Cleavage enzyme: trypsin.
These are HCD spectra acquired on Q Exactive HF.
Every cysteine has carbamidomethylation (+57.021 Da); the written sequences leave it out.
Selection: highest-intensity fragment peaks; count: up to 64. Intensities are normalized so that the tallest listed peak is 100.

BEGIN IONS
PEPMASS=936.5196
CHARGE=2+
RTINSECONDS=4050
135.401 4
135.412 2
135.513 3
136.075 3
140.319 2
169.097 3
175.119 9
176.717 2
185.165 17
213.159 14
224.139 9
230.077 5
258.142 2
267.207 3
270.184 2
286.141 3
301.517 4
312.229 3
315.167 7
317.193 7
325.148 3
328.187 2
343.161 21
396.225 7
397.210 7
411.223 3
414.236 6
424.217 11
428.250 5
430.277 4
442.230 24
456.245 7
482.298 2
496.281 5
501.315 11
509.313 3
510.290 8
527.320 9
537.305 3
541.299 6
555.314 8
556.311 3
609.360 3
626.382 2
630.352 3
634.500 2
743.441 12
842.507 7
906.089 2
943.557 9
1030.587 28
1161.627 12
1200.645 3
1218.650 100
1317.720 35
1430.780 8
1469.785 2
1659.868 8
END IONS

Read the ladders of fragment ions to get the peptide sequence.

Precursor (2+) at m/z 936.5196: neutral mass 1871.025 Da.

y series (read from the C-terminus; start 19.018, water plus a proton):
y1 175.119: +156.101 = R
y3 317.193: +142.074 = a gap consistent with A + A
y4 430.277: +113.084 = L/I
y5 501.315: +71.038 = A
y6 630.352: +129.037 = E
y7 743.441: +113.089 = L/I
y8 842.507: +99.066 = V
y9 943.557: +101.050 = T
y10 1030.587: +87.030 = S
y11 1161.627: +131.040 = M
y12 1218.650: +57.023 = G
y13 1317.720: +99.070 = V
y 1659.868: +342.148 = a gap, not read here
The last y ion falls 212.16 short of MH+, which corresponds to maybe L/I + V; order not shown

b-ion ladder, read starting at the N-terminus, from a single proton (1.007):
b2 213.159: +212.152 = maybe L/I + V; order not shown
b3 270.184: +57.025 = G
b5 442.230: +172.046 = maybe D + G; order not shown
b6 555.314: +113.084 = L/I

That gives [gap 212.152]G[gap 172.046]LVGMSTVLEAL[gap 142.074]R; these steps do not settle the rest. Mass does not tell L from I, so L stands for either.

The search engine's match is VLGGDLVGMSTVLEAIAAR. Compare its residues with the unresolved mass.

The gap of 212.152 is VL, calculated 212.152.
The gap of 172.046 is GD, calculated 172.048.
The gap of 142.074 is AA, calculated 142.074.
Total: 1871.019 Da calculated, 1871.025 Da from the precursor.

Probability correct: 0.99
Peak annotations: y12 1218.65, y13 1317.72, y10 1030.59, b5 442.23, internal-LGGD 343.16, a2 185.17, b2 213.16, y7 743.44, y11 1161.63, y5 501.32, b5-H2O 424.22, y9 943.56, a6 527.32, y1 175.12, b6 555.31, y17 1659.87, y3 317.19, y8 842.51, a5 414.24, internal-GGD 230.08, y4 430.28, y6 630.35, internal-GDL 286.14, y12-H2O 1200.65, b6-H2O 537.31, internal-DLV 328.19, b3 270.18